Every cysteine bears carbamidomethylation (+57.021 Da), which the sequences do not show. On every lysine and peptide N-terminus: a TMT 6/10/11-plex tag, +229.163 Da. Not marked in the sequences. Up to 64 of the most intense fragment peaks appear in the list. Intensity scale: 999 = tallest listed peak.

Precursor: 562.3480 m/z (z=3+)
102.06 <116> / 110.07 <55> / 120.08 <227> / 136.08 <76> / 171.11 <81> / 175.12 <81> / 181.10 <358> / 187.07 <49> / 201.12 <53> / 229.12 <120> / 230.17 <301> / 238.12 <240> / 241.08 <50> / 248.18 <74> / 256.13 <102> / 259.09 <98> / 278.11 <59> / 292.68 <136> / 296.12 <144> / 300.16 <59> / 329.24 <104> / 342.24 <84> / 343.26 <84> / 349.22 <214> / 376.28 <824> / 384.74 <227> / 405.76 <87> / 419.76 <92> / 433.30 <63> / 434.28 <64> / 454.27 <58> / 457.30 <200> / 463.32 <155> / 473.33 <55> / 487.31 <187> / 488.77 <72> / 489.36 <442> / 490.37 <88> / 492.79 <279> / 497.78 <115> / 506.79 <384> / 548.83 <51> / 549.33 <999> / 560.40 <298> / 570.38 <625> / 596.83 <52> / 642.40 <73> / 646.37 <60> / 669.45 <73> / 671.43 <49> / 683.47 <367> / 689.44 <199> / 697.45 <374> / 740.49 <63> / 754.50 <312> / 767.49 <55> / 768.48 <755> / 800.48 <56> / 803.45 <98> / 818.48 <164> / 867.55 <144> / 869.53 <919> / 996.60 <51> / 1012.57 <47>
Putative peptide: LSGPLAVEEALK
Estimated probability: 0.99
Other possibilities: -
Mass error: +2.7 ppm
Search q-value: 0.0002
Precursor neutral mass: 1684.022 Da
Order taken from the database: S2-G3, P4-L5
Peak annotations:
376.28 → y1
489.36 → y2
560.40 → y3
689.44 → y4
818.48 → y5
343.26 → b1
487.31 → b3
697.45 → b5
768.48 → b6
867.55 → b7
996.60 → b8
671.43 → y4-H2O
800.48 → y5-H2O
669.45 → a5
740.49 → a6
300.16 → AVE internal
102.06 → Imm-E
230.17 → cleaved tag

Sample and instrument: Species: Rattus norvegicus. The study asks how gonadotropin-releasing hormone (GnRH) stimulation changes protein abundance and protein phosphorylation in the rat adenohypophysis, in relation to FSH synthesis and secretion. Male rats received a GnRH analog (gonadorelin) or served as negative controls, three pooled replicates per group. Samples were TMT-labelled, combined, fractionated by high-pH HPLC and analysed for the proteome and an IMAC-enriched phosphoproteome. Recorded for this sample: material: adenohypophysis; multiplexed conditions: negative control and GnRH (gonadorelin) treated. Proteolytic enzyme: trypsin. Peptides were fragmented with HCD and the spectra were recorded on Q Exactive HF.